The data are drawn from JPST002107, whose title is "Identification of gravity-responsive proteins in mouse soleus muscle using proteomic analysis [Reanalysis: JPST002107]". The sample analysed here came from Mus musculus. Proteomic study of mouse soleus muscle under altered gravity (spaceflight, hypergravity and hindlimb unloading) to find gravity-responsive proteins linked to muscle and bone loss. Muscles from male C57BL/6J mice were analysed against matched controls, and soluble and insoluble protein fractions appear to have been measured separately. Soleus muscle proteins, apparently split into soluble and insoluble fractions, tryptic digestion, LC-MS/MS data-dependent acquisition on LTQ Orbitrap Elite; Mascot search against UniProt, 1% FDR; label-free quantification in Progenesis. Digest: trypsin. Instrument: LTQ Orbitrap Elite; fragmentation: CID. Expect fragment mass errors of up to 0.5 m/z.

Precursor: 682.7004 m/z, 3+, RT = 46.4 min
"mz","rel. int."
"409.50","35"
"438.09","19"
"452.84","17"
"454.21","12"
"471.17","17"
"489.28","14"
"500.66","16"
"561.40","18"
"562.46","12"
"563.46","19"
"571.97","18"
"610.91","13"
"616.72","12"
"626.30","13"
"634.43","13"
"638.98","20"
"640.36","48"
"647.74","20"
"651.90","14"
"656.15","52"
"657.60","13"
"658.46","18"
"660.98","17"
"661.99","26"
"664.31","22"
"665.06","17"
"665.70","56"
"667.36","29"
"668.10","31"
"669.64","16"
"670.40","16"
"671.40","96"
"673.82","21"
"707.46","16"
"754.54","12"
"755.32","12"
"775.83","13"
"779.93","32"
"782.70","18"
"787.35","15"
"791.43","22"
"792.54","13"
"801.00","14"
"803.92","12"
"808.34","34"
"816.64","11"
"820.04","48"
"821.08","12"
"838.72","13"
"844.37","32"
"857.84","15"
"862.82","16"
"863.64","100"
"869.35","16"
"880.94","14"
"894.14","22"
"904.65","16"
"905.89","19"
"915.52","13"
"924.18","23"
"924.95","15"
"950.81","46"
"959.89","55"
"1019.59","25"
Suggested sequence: KASEKLLGSIDIDHTQYK
Certainty: 99%
Runners-up: nothing close
PTMs: none; Elemental formula: C90H148N24O30; Monoisotopic mass: 2045.0793 Da; Mass error: +0.0 ppm; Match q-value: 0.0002; Precursor neutral mass: 2045.079 Da; Residues the ladder does not order: S3-L7, G8-I10, D13-H14
Fragment annotation: {"y(3)": 438.09, "y(6)": 791.43, "y(7)": 904.65, "y(8)": 1019.59, "y(11)^2+": 638.98, "y(16)^2+": 924.18, "y(17)^2+": 959.89, "b(11)^2+": 571.97, "b(14)^2+": 754.54, "b(16)^2+": 869.35, "b(17)^2+": 950.81, "y(17)^3+ or b(6)-17": 640.36, "y(6) 13C": 792.54}